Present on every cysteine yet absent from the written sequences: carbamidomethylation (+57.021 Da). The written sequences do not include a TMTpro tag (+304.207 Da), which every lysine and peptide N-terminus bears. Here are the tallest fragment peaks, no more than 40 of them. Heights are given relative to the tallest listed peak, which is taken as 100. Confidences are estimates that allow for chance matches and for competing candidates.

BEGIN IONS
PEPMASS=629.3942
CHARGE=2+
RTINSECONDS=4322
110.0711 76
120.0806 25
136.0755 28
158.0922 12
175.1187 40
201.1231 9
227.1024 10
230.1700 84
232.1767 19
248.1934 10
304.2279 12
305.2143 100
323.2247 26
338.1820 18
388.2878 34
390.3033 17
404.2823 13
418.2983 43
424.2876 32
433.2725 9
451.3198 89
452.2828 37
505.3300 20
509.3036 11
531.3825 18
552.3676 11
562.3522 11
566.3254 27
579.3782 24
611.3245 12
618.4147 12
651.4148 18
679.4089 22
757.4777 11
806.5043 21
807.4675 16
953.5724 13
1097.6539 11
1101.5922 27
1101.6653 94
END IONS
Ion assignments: 451.3198 is y1 +K; 806.5043 is y6; 452.2828 is b1 +F; 509.3036 is b2 +G; 566.3254 is b3 +G; 807.4675 is b6 +GAL; 618.4147 is y3-NH3; 424.2876 is a1; 120.0806 is imm(F); 305.2143 is tag ion
Candidates:
* FGGGALK	fairly confident
Elemental formula: C46[13C]14H98N10[15N]4O14 | Theoretical neutral mass: 1256.7738 Da | Precursor error: +0.0 ppm | Explained intensity: 33% | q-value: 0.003 | Protein: Rab-like protein 3 (Rabl3, Q9D4V7) | Observed mass: 1256.774 Da | Stretches of unproven order: G4-L6

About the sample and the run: The sample is from Mus musculus. Sample conditions: material: chondrocytes; extract: total protein (unenriched); fraction: 07. Peptides were generated by digestion with trypsin. The experiment used Orbitrap Fusion Lumos as its mass spectrometer.